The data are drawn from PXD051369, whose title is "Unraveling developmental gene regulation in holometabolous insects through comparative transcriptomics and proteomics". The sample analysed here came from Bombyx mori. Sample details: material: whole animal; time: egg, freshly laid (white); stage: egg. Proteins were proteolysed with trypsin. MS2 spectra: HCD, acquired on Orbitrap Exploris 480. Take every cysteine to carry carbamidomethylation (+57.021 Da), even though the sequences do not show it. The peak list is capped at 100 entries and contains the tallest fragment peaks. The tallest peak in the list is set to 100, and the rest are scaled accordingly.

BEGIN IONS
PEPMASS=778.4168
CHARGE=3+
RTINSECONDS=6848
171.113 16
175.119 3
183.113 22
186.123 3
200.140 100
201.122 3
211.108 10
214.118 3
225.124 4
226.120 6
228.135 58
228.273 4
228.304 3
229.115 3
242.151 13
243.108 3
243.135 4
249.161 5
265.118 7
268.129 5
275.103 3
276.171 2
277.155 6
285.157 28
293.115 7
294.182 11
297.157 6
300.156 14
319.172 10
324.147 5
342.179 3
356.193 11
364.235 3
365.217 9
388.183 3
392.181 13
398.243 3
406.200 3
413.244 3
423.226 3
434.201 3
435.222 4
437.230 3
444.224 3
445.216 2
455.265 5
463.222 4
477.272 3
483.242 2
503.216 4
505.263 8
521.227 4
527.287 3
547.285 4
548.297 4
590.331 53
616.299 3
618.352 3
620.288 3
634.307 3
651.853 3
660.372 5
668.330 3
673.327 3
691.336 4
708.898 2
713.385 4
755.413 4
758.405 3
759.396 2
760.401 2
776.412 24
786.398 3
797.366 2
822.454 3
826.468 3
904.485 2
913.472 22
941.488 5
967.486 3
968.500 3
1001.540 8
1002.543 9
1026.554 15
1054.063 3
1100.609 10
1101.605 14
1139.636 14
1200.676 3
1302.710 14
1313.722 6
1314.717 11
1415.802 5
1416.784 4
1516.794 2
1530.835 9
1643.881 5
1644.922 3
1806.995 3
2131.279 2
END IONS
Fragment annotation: y2 +FK 294.182, y3 +A 365.217, y3 2+ 183.113, y5 +PQ 590.331, y6 +W 776.412, y7 +H 913.472, y8 +I 1026.554, y9 +L 1139.636, y10 +Y 1302.710, y10 2+ 651.853, y11 +L 1415.802, y12 +D 1530.835, y13 +L 1643.881, y13 2+ 822.454, y15 2+ +EY 968.500, b2 +NL 228.135, b3 +G 285.157, b4 +L 398.243, b5 +E 527.287, y2-H2O 276.171, y2-NH3 277.155, y6-NH3 759.396, y8-NH3 2+ 505.263, y18-NH3 2+ 1101.605, b2-NH3 211.108, b3-NH3 268.129, b6-NH3 673.327, b7-NH3 786.398, a2 200.140, LG internal 171.113, LE-H2O internal 225.124, PQ internal 226.120, LE internal 243.135, EY-CO internal 265.118, EY-H2O internal 275.103, EY internal 293.115, PQA internal 297.157, GLE internal 300.156, HW internal 324.147, LIH internal 364.235, YLD internal 392.181, LEY internal 406.200, IHW internal 437.230, PQAF internal 444.224, GLEY internal 463.222, EYLD internal 521.227
Sequence: NLGLEYLDLYLIHWPQAFK
Certainty: 0.99
Modified residues: none | Chemical formula: C114H165N25O28 | Share of listed intensity explained: 71% | Backbone bonds with an ion: 15 of 18 | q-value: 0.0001 | Order not shown by the fragments: N1-L2, P15-Q16, F18-K19